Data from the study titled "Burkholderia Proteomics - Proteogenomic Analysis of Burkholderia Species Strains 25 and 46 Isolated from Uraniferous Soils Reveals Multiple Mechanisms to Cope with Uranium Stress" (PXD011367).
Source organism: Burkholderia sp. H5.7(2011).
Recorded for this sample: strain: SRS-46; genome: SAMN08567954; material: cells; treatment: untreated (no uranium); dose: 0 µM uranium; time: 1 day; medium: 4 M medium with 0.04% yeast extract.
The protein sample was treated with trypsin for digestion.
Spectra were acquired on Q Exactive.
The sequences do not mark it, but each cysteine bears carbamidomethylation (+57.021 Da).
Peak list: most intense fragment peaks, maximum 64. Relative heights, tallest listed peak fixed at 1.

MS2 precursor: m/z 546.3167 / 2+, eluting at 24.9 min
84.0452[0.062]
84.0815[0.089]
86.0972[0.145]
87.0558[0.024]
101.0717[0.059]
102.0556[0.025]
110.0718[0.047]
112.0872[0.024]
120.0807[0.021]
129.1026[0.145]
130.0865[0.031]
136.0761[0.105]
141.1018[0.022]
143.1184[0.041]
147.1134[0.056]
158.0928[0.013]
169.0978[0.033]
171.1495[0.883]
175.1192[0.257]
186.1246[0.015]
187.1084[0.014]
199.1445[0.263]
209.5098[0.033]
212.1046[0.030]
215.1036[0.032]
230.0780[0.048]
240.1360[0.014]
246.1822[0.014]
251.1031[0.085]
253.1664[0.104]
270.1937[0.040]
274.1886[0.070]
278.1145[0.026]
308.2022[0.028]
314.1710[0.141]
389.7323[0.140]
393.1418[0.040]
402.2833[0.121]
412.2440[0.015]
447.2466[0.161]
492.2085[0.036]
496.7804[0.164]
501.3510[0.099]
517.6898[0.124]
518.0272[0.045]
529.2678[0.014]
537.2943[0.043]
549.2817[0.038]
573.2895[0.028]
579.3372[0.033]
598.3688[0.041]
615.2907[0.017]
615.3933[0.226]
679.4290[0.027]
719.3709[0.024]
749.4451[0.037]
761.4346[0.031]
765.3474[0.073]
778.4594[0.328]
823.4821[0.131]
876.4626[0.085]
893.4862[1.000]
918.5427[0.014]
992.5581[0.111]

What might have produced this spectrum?
VVDYNVKVR (prob. 99%)

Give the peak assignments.
893.4862 y7
171.1495 a2
778.4594 y6
199.1445 b2
175.1192 y1
615.3933 y5
496.7804 y8^2
447.2466 y7^2
314.1710 b3
389.7323 y6^2
402.2833 y3
992.5581 y8
136.0761 imm(Y)
501.3510 y4
84.0815 imm(K-NH3)
876.4626 y7-NH3
274.1886 y2
598.3688 y5-NH3
393.1418 internal-DYN
492.2085 internal-VDYN
215.1036 internal-VD
761.4346 y6-NH3
308.2022 y5^2
278.1145 internal-YN
87.0558 imm(N)
112.0872 imm(R-NH3)
187.1084 internal-VD-CO
158.0928 y1-NH3

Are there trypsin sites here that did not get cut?
Missed sites: 1, after K7.

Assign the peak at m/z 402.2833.
m/z 402.2833 is labelled y3, which refers to the last 3 residues (KVR), charge 1+.